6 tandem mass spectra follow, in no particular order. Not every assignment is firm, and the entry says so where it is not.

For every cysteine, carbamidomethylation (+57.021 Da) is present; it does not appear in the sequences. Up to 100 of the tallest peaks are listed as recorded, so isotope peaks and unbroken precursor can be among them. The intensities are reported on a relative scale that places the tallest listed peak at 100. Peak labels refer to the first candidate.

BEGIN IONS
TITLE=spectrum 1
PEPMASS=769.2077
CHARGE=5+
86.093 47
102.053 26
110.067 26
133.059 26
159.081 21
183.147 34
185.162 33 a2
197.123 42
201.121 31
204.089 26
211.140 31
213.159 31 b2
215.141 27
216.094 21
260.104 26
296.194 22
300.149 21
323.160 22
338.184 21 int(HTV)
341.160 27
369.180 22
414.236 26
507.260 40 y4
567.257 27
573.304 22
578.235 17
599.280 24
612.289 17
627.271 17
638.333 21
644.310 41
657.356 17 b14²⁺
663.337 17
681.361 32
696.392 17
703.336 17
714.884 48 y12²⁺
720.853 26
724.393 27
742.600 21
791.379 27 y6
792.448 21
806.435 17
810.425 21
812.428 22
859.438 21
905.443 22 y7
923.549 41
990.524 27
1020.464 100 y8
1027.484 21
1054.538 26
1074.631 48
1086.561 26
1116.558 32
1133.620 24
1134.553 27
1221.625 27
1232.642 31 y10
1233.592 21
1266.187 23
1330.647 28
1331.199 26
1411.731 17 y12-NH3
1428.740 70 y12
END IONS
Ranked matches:
1. VLVTGGAGYIGSHTVLELLEAGYLPVVIDNFHNAFR (60%)

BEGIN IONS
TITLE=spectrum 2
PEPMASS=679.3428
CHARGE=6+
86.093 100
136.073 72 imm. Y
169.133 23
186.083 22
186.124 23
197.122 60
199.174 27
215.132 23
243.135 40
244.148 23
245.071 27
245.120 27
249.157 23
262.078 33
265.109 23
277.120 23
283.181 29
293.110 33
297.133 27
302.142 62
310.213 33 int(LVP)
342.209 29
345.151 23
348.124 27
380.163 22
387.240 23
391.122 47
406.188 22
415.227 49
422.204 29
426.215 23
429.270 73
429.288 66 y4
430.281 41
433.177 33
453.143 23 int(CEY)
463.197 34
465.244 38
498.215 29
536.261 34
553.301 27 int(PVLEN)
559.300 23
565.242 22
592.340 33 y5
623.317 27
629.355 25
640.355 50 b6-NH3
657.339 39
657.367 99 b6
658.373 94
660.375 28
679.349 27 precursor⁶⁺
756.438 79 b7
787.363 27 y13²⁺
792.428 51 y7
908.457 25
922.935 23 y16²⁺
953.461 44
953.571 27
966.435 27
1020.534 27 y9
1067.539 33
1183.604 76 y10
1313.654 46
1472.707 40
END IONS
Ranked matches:
1. KNPFGLVPVLENSQGQLIYESAITCEYLDEAYPGKK (90%)

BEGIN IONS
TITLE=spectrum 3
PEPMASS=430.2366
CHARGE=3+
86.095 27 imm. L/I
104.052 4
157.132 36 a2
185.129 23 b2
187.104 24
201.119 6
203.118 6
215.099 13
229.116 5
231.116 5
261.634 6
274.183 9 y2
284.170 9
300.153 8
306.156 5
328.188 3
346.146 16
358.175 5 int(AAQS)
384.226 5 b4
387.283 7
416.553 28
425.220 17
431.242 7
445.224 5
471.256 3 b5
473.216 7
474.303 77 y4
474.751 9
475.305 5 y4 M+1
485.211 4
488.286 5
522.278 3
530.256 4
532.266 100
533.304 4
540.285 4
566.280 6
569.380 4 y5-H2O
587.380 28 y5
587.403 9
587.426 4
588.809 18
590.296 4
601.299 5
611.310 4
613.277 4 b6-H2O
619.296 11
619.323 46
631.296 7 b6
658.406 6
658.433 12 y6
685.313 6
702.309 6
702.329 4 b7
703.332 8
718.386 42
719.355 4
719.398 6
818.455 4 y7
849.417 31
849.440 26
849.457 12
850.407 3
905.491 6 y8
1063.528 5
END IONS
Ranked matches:
1. LAAQSCALSLVR (99%)

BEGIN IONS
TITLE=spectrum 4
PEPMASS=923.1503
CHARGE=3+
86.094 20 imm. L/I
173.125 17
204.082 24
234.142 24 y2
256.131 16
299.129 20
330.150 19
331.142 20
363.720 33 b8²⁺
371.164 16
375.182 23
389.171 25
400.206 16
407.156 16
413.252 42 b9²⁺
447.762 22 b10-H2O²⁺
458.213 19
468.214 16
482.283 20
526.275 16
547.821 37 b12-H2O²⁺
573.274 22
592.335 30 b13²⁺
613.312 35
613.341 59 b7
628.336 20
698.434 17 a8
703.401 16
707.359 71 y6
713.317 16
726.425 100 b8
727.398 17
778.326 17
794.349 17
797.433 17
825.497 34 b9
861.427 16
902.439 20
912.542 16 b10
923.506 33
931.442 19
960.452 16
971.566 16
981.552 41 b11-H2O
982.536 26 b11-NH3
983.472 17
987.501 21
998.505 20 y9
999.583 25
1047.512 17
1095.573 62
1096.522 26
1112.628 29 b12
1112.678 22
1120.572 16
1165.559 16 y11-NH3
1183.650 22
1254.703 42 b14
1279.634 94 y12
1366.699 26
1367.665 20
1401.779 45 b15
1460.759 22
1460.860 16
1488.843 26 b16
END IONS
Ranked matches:
1. RGGGSVVIVSSIAAFSPSPGFSPYNVSK (90%)

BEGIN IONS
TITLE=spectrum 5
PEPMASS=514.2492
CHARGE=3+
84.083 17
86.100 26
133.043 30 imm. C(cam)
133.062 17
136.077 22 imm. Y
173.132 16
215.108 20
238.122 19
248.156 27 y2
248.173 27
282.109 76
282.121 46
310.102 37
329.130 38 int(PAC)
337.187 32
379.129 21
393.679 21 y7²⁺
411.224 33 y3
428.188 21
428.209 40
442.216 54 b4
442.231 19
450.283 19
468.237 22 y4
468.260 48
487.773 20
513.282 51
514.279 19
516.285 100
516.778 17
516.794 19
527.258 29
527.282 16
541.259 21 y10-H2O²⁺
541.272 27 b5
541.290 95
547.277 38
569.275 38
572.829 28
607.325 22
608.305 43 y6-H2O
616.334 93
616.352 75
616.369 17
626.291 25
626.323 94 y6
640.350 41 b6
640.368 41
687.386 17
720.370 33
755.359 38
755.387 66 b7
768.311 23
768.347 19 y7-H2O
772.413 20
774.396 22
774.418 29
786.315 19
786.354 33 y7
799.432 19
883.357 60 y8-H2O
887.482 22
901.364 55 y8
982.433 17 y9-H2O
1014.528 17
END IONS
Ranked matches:
1. LPACVVDCGTGYTK (99%)

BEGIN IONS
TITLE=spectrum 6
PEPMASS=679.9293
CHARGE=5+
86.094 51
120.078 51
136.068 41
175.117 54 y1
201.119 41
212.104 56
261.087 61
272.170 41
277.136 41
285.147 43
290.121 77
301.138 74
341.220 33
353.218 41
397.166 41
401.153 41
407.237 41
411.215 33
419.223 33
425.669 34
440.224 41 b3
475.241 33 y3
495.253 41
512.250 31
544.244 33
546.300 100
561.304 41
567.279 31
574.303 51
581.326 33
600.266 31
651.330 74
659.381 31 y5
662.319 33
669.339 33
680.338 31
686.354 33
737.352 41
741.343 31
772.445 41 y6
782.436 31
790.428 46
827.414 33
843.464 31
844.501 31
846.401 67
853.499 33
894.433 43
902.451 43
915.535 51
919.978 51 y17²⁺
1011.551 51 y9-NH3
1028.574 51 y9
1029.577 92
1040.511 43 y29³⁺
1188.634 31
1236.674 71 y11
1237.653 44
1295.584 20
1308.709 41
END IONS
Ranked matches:
1. LYYLNGIECAASAMEMSAIAAHNAALLAYHR (90%)

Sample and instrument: Taxonomy: Homo sapiens. Deep one-shot shotgun proteome profiling of an adult human dermal fibroblast cell line using a two-meter monolithic silica C18 capillary column without prefractionation. Triplicate measurements were merged to build a customised protein database for a project on iPS cells. Protein digestion was performed with trypsin. MS used: TripleTOF 5600.